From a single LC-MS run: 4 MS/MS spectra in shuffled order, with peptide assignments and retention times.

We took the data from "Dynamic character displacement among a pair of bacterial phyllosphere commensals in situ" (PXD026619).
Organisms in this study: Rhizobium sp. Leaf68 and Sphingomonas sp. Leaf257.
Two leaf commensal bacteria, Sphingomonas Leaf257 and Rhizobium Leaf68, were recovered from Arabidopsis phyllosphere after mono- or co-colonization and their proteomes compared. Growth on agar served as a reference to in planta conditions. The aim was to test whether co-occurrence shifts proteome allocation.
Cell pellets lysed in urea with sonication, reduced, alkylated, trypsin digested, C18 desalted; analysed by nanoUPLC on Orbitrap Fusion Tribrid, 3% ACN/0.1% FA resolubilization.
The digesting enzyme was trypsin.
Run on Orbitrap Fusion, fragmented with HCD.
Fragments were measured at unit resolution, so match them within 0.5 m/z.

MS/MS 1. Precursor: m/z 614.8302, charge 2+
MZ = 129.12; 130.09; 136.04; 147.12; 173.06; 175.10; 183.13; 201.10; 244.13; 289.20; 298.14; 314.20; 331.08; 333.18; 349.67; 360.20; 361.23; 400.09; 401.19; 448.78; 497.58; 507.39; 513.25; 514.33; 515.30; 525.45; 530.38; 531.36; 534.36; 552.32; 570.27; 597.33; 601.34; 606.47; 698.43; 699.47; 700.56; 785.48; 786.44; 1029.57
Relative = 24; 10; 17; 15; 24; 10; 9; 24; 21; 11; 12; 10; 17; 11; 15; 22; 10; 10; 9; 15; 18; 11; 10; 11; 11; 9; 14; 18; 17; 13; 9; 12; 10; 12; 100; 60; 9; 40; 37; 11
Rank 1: LSDQSPAGIAAAK
Estimated confidence: 99%
Identified fragments:
147.12	y1
289.20	y3
360.20	y4
530.38	y6
601.34	y7
698.43	y8
349.67	y8++
785.48	y9
201.10	b2
531.36	b5
129.12	y1-H2O
183.13	b2-H2O
298.14	b3-H2O
513.25	b5-H2O
514.33	b5-NH3
173.06	a2
RT (min): 31.5

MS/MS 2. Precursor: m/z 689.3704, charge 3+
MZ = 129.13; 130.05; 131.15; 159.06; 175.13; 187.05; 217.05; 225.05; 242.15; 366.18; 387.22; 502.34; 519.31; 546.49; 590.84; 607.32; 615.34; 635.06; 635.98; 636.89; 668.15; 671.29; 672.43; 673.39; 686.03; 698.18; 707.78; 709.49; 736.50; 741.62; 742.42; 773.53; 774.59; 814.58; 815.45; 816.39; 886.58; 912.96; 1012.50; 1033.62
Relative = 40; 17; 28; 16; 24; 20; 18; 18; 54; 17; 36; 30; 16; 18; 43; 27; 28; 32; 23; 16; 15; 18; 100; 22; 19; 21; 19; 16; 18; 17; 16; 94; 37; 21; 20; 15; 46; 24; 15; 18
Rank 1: LQVEHPVTEM[Oxidation]ITGLDLVR
Estimated confidence: 99%
Identified fragments:
175.13	y1
387.22	y3
502.34	y4
615.34	y5
672.43	y6
773.53	y7
886.58	y8
912.96	y16++
242.15	b2
607.32	b5
590.84	b10++
698.18	b12++
1033.62	y9 or b9
673.39	y6 isotope
774.59	y7 isotope
RT (min): 77.0

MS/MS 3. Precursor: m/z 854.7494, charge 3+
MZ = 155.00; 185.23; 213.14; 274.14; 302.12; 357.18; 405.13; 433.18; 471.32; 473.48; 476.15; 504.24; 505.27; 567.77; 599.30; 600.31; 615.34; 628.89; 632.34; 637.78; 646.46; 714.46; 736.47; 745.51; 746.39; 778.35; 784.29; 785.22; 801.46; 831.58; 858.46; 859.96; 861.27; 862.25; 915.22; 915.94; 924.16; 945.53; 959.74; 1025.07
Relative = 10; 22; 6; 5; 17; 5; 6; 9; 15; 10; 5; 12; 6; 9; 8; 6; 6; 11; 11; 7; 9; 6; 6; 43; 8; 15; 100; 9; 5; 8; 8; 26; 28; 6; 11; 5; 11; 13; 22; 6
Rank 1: VIPGFMAQGGDPTGTGMSGSDKPNLK
Estimated confidence: 99%
Identified fragments:
471.32	y4
599.30	y5
714.46	y6
801.46	y7
858.46	y8
945.53	y9
473.48	y9++
646.46	y13++
745.51	y15++
831.58	y17++
859.96	y18++
924.16	y19++
959.74	y20++
1025.07	y21++
784.29	y24+++
213.14	b2
357.18	y3-NH3
736.47	y15-H2O++
185.23	a2
567.77	y11++ or y18-H2O+++
RT (min): 63.7

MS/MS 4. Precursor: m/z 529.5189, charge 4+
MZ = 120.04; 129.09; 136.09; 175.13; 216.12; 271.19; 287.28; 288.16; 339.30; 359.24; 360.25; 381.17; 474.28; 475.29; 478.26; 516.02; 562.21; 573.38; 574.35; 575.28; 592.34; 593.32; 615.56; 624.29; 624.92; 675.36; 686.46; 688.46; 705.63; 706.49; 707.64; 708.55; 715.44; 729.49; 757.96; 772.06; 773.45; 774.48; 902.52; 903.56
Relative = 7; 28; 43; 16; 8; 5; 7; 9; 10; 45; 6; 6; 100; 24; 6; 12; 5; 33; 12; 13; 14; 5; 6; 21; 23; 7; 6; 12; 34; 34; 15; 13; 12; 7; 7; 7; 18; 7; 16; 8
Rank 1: SKFDNLYGC[Carbamidomethyl]KESLVDAIR
Estimated confidence: 99%
Identified fragments:
175.13	y1
288.16	y2
359.24	y3
474.28	y4
573.38	y5
287.28	y5++
686.46	y6
773.45	y7
902.52	y8
516.02	y9++
624.29	y11++
705.63	y12++
216.12	b2
478.26	b4
592.34	b5
715.44	b12++
772.06	b13++
271.19	y2-NH3
615.56	y11-H2O++
575.28	b5-NH3
120.04	F immonium
136.09	Y immonium
360.25	y3 isotope
475.29	y4 isotope
574.35	y5 isotope
593.32	b5 isotope
774.48	y7 isotope
903.56	y8 isotope
RT (min): 64.9